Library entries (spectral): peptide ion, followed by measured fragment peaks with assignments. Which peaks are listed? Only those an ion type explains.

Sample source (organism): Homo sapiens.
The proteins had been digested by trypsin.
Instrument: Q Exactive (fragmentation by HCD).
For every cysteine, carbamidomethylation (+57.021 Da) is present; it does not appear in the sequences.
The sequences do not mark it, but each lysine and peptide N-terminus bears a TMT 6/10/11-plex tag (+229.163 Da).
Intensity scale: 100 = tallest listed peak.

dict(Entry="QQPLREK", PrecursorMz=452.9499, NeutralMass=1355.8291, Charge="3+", productMz=[230.170, 330.234, 358.229, 376.276, 426.766, 458.293, 469.260, 486.288, 487.309, 505.318, 644.393, 696.425, 757.475, 854.531], relInt=[100, 10, 39, 42, 9, 11, 10, 83, 6, 42, 35, 7, 9, 15], assignment=["tag ion", "a1+", "b1+", "y1+", "b5++", "a2+", "b2-NH3+", "b2+", "y2-H2O+", "y2+", "y3-NH3+", "b4+", "y4-NH3+", "y5-NH3+"])
Confidence in the match: secure, 99%